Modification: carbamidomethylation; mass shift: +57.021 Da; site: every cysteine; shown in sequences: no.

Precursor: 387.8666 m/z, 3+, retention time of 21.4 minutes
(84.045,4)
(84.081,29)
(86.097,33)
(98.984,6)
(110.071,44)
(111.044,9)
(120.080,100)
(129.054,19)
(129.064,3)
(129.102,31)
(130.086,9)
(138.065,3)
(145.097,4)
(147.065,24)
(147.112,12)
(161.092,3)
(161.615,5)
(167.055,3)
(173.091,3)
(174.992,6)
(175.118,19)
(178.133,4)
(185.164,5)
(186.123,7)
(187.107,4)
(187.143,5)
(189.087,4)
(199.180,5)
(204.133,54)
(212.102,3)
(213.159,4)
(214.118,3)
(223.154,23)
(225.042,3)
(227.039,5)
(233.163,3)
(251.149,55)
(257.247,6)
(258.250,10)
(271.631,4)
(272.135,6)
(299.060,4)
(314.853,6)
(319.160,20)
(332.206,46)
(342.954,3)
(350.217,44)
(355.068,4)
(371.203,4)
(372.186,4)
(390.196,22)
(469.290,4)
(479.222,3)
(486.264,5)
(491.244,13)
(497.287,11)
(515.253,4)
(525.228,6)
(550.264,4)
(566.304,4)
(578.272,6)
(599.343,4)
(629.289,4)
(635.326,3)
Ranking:
1. HLVFSSTADGK [0.99]
Modified residues: none
Theoretical neutral mass: 1160.5826 Da
Precursor mass error: -4.0 ppm
Matched intensity: 74%
Bonds covered: 9 of 10
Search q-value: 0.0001
Measured neutral mass: 1160.578 Da
Order not shown by the fragments: H1-L2
Ion assignments: 120.080 immonium F, 251.149 b2, 204.133 y2, 332.206 b3-H2O, 110.071 immonium H, 350.217 b3, 86.097 immonium L/I, 129.102 y1-H2O, 84.081 immonium K-NH3, 223.154 a2, 390.196 y4, 319.160 y3, 491.244 y5, 147.112 y1, 497.287 b4, 130.086 y1-NH3, 186.123 y2-H2O, 578.272 y6, 185.164 int. LV-CO, 469.290 a4, 145.097 int. TA-CO, 372.186 y4-H2O, 566.304 b5-H2O, 187.107 y2-NH3, 189.087 int. ST, 213.159 int. LV, 173.091 int. TA, 161.092 int. ST-CO

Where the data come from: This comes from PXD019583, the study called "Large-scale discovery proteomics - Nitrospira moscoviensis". The sample derives from Nitrospira moscoviensis. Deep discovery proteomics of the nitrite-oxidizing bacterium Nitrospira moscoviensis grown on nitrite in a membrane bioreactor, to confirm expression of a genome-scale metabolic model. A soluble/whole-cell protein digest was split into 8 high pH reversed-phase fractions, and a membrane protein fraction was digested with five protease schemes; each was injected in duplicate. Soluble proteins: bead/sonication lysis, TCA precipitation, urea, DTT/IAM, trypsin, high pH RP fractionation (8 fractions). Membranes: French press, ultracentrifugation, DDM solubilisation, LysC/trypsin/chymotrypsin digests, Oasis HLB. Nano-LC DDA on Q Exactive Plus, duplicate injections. Sample details: run type: fraction series; strain: M-1; genome: NZ_CP011801.1; material: cells; medium: NOB mineral salts medium with nitrite; setting: membrane bioreactor, steady state; extract: soluble protein fraction, high pH reversed-phase fractionated; fraction: high pH fraction 4. The protein sample was treated with trypsin for digestion.